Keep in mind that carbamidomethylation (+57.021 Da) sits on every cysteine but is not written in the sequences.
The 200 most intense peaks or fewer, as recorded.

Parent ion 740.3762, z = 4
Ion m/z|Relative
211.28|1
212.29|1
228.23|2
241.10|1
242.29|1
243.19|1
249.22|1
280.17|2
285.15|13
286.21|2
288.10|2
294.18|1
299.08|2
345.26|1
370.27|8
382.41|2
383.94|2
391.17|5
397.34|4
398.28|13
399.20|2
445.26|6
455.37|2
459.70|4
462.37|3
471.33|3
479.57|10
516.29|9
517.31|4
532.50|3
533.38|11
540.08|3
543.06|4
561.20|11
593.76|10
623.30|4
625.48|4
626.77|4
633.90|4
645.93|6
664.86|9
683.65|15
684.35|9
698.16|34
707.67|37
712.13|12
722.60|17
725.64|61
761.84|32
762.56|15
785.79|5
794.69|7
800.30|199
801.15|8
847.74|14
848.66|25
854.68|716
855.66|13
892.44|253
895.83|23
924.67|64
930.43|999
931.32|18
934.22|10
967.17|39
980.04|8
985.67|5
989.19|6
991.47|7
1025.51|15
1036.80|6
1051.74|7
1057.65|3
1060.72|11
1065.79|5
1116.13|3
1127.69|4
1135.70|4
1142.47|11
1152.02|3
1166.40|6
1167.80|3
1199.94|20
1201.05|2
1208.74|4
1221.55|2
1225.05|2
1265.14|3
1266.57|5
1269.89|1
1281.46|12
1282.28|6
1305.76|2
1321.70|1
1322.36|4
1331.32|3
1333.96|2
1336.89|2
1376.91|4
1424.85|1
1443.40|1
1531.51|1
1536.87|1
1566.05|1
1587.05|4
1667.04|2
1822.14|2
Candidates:
* AVNLYDYANQLEQALRESEEYKAIK, 90%
Elemental formula: C131H204N34O44; Monoisotopic mass: 2957.4771 Da; Explained intensity: 76%; Bonds covered: 5 of 24; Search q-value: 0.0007; Protein match: UPF0342 protein NWMN_1737 (NWMN_1737, A6QI27); Neutral mass: 2957.476 Da; Residues the ladder does not order: A1-V2, N3-L4, D6-Y7, A8-E12, Q13-K25
Labelled peaks: y18 3+ 707.67, y20 3+ +DY 800.30, y21 3+ +Y 854.68, y23 3+ +NL 930.43, b12 2+ 698.16, y15-NH3 2+ 895.83, b8-H2O or y22 3+ 892.44

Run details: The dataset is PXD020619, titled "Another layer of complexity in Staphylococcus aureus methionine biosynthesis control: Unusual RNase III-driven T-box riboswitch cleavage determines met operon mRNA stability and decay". Sample source (organism): Staphylococcus aureus subsp. aureus str. Newman. Recorded for this sample: strain: Newman; material: cells; medium: chemically defined medium without methionine; treatment: methionine addition after methionine deprivation; dose: 10 mM methionine. The enzyme used for digestion was trypsin. The fragment scans are low resolution (about ±0.5 m/z).